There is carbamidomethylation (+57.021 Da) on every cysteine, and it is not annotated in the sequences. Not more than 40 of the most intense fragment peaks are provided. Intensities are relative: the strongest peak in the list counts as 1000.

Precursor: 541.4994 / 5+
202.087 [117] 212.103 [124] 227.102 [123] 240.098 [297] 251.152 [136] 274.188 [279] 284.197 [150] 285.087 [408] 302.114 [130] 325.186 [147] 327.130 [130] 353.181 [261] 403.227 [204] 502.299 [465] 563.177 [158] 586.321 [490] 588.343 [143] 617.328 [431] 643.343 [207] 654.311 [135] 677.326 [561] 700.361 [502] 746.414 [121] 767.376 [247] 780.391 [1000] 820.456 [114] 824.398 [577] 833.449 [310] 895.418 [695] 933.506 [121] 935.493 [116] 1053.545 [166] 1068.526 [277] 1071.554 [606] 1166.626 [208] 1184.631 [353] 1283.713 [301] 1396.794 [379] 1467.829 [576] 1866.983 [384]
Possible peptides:
#1 EQILKPEPSDVALVLHTSGTTSRPK (prob. 90%)
Precursor mass error: +0.1 ppm; Intensity explained: 34%; Order not shown by the fragments: E1-E7, P8-V11, H16-T17, G19-T20, T21-K25
Peak assignments: 588.343 = y5 | 746.414 = y7 | 833.449 = y8 | 1071.554 = y10 | 1184.631 = y11 | 1283.713 = y12 | 1396.794 = y13 | 1467.829 = y14 | 933.506 = y18^2 | 1053.545 = y10-H2O | 1166.626 = y11-H2O | 240.098 = b2-H2O | 353.181 = b3-H2O | 820.456 = b7-H2O | 284.197 = internal VAL

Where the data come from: Species: Verticillium dahliae JR2. Sample conditions: strain: JR2; material: mycelium; medium: potato dextrose medium; time: 72 h growth; extract: GFP-Trap affinity pull-down. Proteins were digested with trypsin. Spectra were acquired on Q Exactive HF. Fragments with a clear isotope pattern were recalculated as singly charged ions.